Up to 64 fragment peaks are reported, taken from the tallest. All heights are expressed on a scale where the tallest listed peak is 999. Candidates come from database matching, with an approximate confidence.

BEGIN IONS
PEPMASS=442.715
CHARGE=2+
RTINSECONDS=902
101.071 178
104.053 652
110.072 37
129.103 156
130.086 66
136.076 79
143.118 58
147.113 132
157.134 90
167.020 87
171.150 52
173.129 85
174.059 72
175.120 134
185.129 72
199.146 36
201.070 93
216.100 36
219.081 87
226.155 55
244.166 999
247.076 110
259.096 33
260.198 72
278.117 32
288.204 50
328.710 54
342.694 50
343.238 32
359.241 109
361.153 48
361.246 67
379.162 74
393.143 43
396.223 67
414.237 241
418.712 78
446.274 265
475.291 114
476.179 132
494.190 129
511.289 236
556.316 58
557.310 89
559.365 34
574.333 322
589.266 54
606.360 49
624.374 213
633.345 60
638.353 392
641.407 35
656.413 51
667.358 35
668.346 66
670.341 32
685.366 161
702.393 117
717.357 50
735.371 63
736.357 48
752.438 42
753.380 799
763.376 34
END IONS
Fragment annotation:
* 147.113 = y_1
* 260.198 = y_2
* 361.246 = y_3
* 475.291 = y_4
* 638.353 = y_5
* 753.380 = y_6
* 247.076 = b_2
* 129.103 = y_1-H2O
* 130.086 = y_1-NH3
* 343.238 = y_3-H2O
* 735.371 = y_6-H2O
* 736.357 = y_6-NH3
* 219.081 = a_2
* 361.153 = internal YNT-H2O
* 379.162 = internal YNT
* 393.143 = internal DYN
* 494.190 = internal DYNT
* 104.053 = imm(M)
* 136.076 = imm(Y)
Possible identities:
1. MDYNTIK - 0.99
PTMs: none
Chemical formula: C38H61N9O13S
Cleavages seen: 6 of 6
Taxon: Methanococcus maripaludis
Measured neutral mass: 883.415 Da
Order taken from the database: none
Probable co-eluting peptide: KGVEPLQQSALR, 3+, precursor 442.59. Ions: y_1 175.120, y_2 288.204, y_3 359.241, b_4 414.237, y_4 446.274, b_5 511.289, y_5 574.333, b_6 624.374, y_6 702.393, b_7 752.438

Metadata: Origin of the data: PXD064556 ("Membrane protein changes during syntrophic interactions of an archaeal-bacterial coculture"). Organisms in this study: Nitratidesulfovibrio vulgaris str. Hildenborough and Methanococcus maripaludis S2. The sample: material: whole cells; medium: CCMA medium, anaerobic, 37 °C; time: stationary phase. The enzyme used for digestion was trypsin. Spectra were recorded on Orbitrap Exploris 480 using HCD fragmentation.